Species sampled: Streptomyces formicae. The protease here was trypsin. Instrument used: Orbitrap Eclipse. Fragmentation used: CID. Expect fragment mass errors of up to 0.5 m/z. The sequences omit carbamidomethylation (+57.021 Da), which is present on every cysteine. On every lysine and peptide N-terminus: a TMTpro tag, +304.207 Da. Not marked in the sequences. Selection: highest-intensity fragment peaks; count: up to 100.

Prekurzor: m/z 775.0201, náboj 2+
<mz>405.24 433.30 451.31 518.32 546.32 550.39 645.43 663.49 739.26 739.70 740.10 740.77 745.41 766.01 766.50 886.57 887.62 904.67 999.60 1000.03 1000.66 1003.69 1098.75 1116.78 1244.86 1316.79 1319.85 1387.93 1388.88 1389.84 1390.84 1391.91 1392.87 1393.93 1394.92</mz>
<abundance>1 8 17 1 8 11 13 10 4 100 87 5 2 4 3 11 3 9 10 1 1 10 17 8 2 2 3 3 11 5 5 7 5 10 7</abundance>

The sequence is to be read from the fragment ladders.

The precursor ion at m/z 775.0201 carries charge 2+, so its neutral mass is 1548.026 Da.

Reading from the C-terminal end, the y series starts at water plus a proton (19.018):
y1 451.31: +432.29 = K(+304.21)
y2 550.39: +99.08 = V
y3 663.49: +113.10 = L/I
y5 904.67: +241.18 = a gap that fits L/I + Q (order open)
y6 1003.69: +99.02 = V
y7 1116.78: +113.09 = L/I
From: last y ion; to: whole peptide (MH+); difference: 432.25 = Q with the terminal +304.21

b ions: N-terminus first, starting mass one proton (1.007):
b1 433.30: +432.29 = Q with the terminal +304.21
b2 546.32: +113.02 = L/I
b3 645.43: +99.11 = V
b5 886.57: +241.14 = a gap that fits L/I + Q (order open)
b6 999.60: +113.03 = L/I
b7 1098.75: +99.15 = V
The last b ion falls 432.27 short of MH+ minus water, which corresponds to K(+304.21)

What the steps support is QLV[241.14 Da]LVK; they leave the rest open. L is written for L/I.

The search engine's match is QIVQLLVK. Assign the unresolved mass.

QL weighs 241.143, for the gap of 241.14.
The peptide's calculated mass is 1548.026 Da.

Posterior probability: 0.99
Peak labels: 405.24: a1, 433.30: b1, 451.31: y1, 518.32: a2, 546.32: b2, 550.39: y2, 645.43: b3, 663.49: y3, 766.01: precursor-H2O++, 886.57: b5, 904.67: y5, 999.60: b6, 1003.69: y6, 1098.75: b7, 1116.78: y7